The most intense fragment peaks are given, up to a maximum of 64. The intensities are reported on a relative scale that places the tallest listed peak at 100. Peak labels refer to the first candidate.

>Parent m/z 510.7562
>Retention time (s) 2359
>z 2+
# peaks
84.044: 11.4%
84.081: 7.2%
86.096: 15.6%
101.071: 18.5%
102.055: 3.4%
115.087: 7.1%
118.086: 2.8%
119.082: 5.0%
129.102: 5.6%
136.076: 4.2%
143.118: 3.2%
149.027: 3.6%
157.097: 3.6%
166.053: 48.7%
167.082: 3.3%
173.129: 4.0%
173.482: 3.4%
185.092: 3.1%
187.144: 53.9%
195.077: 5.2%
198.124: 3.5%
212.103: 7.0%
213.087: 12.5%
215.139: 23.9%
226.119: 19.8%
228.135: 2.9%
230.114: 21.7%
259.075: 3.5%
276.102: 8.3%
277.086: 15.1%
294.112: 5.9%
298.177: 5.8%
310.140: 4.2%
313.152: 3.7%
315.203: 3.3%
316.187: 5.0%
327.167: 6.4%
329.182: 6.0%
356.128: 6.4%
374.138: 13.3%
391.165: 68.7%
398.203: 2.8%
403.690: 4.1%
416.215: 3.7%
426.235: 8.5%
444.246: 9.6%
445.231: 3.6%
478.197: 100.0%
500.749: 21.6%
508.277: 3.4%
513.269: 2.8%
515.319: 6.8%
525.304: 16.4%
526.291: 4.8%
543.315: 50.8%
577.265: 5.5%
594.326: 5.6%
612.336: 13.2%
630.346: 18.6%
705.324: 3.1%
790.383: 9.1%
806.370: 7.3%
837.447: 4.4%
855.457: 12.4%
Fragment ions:
m/z 84.044: imm Q-NH3
m/z 86.096: imm L/I
m/z 101.071: imm Q
m/z 102.055: y1-CH4SO
m/z 157.097: int. SP-CO
m/z 166.053: y1
m/z 167.082: int. SP-H2O
m/z 185.092: int. SP
m/z 187.144: a2
m/z 198.124: int. PQ-CO
m/z 215.139: b2
m/z 226.119: int. PQ
m/z 228.135: int. QV
m/z 230.114: y2-CH4SO
m/z 276.102: y2-H2O
m/z 277.086: y2-NH3
m/z 294.112: y2
m/z 298.177: b3-H2O
m/z 313.152: int. SPQ
m/z 316.187: b3
m/z 327.167: y3-CH4SO
m/z 329.182: int. TQV
m/z 374.138: y3-NH3
m/z 391.165: y3
m/z 416.215: int. TQVS
m/z 426.235: b4-H2O
m/z 444.246: b4
m/z 478.197: y4
m/z 513.269: y5-CH4SO
m/z 515.319: a5
m/z 525.304: b5-H2O
m/z 526.291: b5-NH3
m/z 543.315: b5
m/z 577.265: y5
m/z 612.336: b6-H2O
m/z 630.346: b6
m/z 705.324: y6
m/z 806.370: y7
m/z 837.447: b8-H2O
m/z 855.457: b8
Proposed peptides: {"TLTQVSPQM(+15.99)": "99%"}
Elemental formula: C42H73N11O16S | Theoretical neutral mass: 1019.4957 Da | Precursor mass error: +2.1 ppm | Share of listed intensity explained: 82% | Residues the ladder does not order: T1-L2

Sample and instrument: Source organism: Homo sapiens. Prep note: protease digestion skipped. Instrument and fragmentation method: Orbitrap Fusion, HCD.